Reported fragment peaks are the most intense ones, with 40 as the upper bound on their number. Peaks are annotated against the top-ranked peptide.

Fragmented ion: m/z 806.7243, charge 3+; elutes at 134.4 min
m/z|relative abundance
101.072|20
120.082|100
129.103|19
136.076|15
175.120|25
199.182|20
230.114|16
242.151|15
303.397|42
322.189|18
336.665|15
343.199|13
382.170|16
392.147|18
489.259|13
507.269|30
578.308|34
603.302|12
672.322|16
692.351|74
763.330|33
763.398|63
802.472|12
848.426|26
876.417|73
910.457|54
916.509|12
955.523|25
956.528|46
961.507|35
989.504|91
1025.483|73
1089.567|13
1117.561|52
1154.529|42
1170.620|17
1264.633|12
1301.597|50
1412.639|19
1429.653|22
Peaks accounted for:
- 175.12: y1
- 322.19: y2
- 507.27: y4
- 578.31: y5
- 692.35: y6
- 910.46: y8
- 1025.48: y9
- 1154.53: y10
- 1301.60: y11
- 1429.65: y12
- 489.26: b4
- 603.30: b5
- 763.33: b6
- 382.17: b6(2+)
- 876.42: b7
- 989.50: b8
- 1117.56: b9
- 1264.63: b10
- 1412.64: y12-17
- 848.43: a7
- 961.51: a8
- 1089.57: a9
- 242.15: internal IQ
- 392.15: internal FED
- 101.07: imm(Q)
- 120.08: imm(F)
ID: RFGQNC[Carbamidomethyl]LIQFEDFANANAFR (confidence 99%)
Modifications: carbamidomethylation on C6
Theoretical neutral mass: 2417.1335 Da
Precursor error: +7.3 ppm
Observed mass: 2417.151 Da

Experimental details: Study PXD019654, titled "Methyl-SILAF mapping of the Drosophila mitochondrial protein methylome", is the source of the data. The biological material was derived from Drosophila melanogaster. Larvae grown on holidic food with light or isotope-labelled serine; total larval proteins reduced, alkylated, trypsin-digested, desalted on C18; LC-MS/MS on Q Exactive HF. Enzyme used for proteolysis: trypsin. Fragment ions were generated by HCD.